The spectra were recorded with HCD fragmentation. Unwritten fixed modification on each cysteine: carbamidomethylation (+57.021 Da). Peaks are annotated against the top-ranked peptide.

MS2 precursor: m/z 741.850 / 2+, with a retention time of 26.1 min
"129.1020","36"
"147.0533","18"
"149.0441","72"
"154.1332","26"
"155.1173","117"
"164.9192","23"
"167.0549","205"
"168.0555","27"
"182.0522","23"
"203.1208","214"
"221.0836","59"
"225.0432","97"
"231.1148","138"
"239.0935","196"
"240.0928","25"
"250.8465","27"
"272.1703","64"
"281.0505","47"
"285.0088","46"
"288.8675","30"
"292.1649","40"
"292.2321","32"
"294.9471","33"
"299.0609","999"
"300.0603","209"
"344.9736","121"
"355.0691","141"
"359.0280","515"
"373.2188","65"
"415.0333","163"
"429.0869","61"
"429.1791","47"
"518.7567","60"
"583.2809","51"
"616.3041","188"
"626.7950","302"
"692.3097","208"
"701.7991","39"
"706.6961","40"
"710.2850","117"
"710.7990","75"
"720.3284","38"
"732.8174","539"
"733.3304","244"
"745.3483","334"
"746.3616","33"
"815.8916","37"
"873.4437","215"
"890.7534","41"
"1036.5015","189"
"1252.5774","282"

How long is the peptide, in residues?
Number of residues: 12.

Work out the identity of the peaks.
203.1208 = a2, 231.1148 = b2, 272.1703 = y2, 373.2188 = y3, 429.1791 = b4-18, 518.7567 = y8^2, 583.2809 = y9^2, 616.3041 = y5, 626.7950 = y10^2, 692.3097 = y11^2, 720.3284 = b6-18, 733.3304 = precursor-17^2, 745.3483 = y6, 873.4437 = y7, 1036.5015 = y8, 1252.5774 = y10

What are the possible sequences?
{"VMSEYKENETPR": 0.99}

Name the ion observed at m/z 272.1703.
m/z 272.1703 is labelled y2, which refers to the last 2 residues (PR), charge 1+.

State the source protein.
Putative ankyrin repeat domain-containing protein 26-like protein (ANKRD26P1, Q6NSI1), residues 219 to 230.

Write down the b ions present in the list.
b2.

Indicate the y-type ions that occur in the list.
y2, y3, y5, y6, y7, y8, y9, y10 and y11.